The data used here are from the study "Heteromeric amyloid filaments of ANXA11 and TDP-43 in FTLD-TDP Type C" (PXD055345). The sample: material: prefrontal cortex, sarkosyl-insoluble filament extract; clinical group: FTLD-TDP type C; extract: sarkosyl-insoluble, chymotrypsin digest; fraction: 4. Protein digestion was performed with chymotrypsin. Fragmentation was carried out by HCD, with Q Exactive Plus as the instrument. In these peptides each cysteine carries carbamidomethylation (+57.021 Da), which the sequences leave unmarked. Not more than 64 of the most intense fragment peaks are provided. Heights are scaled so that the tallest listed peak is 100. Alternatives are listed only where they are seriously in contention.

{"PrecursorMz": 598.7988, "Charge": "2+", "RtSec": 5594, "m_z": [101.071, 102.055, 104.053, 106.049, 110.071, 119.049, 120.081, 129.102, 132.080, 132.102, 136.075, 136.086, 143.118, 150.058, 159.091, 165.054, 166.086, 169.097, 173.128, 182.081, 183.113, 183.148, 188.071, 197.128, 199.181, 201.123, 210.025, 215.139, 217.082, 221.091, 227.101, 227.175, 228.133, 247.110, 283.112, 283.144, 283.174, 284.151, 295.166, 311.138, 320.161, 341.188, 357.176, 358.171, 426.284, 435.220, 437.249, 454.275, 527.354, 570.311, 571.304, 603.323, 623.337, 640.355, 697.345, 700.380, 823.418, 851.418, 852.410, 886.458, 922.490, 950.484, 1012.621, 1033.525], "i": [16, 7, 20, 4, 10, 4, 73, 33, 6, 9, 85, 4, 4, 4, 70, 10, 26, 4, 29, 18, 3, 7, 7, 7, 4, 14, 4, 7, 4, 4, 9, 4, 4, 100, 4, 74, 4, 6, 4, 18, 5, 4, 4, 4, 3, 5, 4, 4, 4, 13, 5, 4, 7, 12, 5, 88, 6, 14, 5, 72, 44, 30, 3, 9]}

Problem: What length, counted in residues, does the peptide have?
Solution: Peptide length = 9 residues.

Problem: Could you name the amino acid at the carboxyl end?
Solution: It is methionine (M).

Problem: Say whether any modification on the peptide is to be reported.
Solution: No.

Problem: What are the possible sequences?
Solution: YFWPRTVPM (confidence 99%)

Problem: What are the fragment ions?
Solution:
y2: 247.110
y6: 700.380
immonium Y: 136.075
a2: 283.144
immonium F: 120.081
y7: 886.458
immonium W: 159.091
a7: 922.490
b7: 950.484
int(TV-CO): 173.128
immonium M: 104.053
b2: 311.138
b6: 851.418
int(TV): 201.123
y8: 1033.525
int(VP): 197.128
a6: 823.418
y7-NH3²⁺: 435.220
y5: 603.323
int(PRTV): 454.275
y1: 150.058
int(TV-H2O): 183.113

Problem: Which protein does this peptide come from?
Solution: Acyl-CoA dehydrogenase family member 11 (ACAD11, Q709F0), residues 262 to 270.

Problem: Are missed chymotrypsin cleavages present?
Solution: Cleavage was missed after Y1 and F2, for a total of 2.

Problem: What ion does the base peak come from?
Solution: The peak at m/z 247.110 comes from y2, that is, the last 2 residues (PM), charge 1+.

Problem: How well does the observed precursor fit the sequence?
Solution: Since the calculated m/z is 598.7997, the error works out to -1.5 ppm.